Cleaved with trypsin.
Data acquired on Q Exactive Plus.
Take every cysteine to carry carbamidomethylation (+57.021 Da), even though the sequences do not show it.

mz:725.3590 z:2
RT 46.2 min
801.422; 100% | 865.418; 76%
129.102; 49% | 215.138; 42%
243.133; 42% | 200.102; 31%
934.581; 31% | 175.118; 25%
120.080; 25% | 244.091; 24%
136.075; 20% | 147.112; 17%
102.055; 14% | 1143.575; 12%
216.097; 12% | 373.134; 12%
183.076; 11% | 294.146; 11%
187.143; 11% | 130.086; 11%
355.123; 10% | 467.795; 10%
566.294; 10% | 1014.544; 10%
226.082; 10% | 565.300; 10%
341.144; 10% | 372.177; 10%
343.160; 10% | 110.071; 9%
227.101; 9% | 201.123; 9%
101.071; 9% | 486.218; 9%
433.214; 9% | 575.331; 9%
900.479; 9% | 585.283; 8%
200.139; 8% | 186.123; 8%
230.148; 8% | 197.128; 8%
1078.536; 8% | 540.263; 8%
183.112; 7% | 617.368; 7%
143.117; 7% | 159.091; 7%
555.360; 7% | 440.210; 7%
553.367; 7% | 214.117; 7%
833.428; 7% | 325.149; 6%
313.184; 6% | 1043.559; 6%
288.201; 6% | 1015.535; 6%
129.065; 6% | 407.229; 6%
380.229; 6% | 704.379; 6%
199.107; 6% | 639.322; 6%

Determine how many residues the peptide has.
The peptide is 12 residues long.

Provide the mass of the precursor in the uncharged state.
1448.703 Da. Working: subtract the proton mass 1.00728 from the m/z, then multiply by 2.

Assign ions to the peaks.
175.118 (y1 +R) | 288.201 (y2 +I) | 639.322 (y5 +FM(ox)G) | 865.418 (y7 +PE) | 433.214 (y7^2) | 1078.536 (y9 +NV) | 243.133 (b2 +IE) | 372.177 (b3 +E) | 486.218 (b4 +N) | 585.283 (b5 +V) | 575.331 (y5-CH4SO) | 801.422 (y7-CH4SO) | 1143.575 (y10-CH4SO) | 215.138 (a2) | 325.149 (internal ENV-H2O) | 343.160 (internal ENV) | 355.123 (internal EEN-H2O) | 373.134 (internal EEN) | 440.210 (internal ENVP) | 102.055 (imm E) | 120.080 (imm F)

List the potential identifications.
1) IEENVPEFM(ox)GIR [0.99]

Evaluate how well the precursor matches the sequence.
The computed m/z is 725.3558; the error is therefore +4.5 ppm.

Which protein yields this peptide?
Uncharacterized protein (PTTT1_LOCUS8501, A0A8J9T027), residues 100 to 111.

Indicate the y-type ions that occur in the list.
y1, y2, y5, y7 and y9.